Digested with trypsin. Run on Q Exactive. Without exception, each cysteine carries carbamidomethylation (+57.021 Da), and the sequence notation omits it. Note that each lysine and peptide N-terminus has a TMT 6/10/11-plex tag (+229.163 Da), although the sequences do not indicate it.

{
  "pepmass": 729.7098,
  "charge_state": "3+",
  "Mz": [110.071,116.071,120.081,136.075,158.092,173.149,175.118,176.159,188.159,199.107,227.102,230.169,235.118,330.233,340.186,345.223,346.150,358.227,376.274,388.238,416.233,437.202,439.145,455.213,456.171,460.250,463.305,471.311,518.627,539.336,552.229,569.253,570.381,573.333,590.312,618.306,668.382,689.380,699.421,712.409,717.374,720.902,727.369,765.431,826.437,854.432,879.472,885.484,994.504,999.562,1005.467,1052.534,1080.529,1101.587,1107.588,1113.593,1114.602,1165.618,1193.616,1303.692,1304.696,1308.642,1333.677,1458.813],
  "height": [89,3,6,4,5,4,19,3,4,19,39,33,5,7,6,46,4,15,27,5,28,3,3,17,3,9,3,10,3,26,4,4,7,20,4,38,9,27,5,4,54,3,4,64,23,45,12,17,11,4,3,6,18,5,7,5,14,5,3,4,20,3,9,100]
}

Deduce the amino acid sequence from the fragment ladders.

Precursor m/z 729.7098 at 3+ works out to 2186.108 Da neutral mass.

y series, read from the C-terminus, beginning at water plus a proton (19.018):
y1 376.274: +357.256 = K(+229.16)
y2 539.336: +163.062 = Y
y3 668.382: +129.046 = E
y4 765.431: +97.049 = P
y5 879.472: +114.041 = N
y6 994.504: +115.032 = D
y7 1107.588: +113.084 = L/I
y9 1333.677: +226.089 = possibly E + P
Delta (MH+ - last y): 853.44 = a gap, left open

We read the b series from the N-terminus, starting from a proton (1.007):
b ion 416.233: +415.226 = possibly W, or A + D, or E + G, after taking off the terminal +229.16
b ion 618.306: +202.073 = possibly A + M, or D + S
b ion 717.374: +99.068 = V
b ion 854.432: +137.058 = H
b ion 1080.529: +226.097 = possibly E + P
b ion 1193.616: +113.087 = L/I
b ion 1308.642: +115.026 = D

The steps fix [415.226 Da][202.073 Da]VH[226.097 Da]LDNPEYK, where a mass stands for residues that they leave open. Mass does not tell L from I, so L stands for either.

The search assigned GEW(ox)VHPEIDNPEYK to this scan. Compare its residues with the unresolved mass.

(tmt)-GE weighs 415.227, for the gap of 415.226.
W(ox) weighs 202.074, for the gap of 202.073.
PE weighs 226.095, for the gap of 226.097.
The whole peptide comes to 2186.105 Da, against 2186.108 measured.

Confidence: probable
Ion assignments:
imm H	110.07
imm Y	136.08
int. PE-CO	199.11
int. PE	227.10
tag ion	230.17
int. HP	235.12
int. PEI	340.19
y1	376.27
a2	388.24
b2	416.23
int. PEID	455.21
int. DNPE	456.17
y2	539.34
int. PEIDN	569.25
a3	590.31
b3	618.31
y3	668.38
a4	689.38
b4	717.37
y4	765.43
a5	826.44
b5	854.43
y5	879.47
y6	994.50
a7	1052.53
b7	1080.53
y7	1107.59
a8	1165.62
b8	1193.62
b9	1308.64
y9	1333.68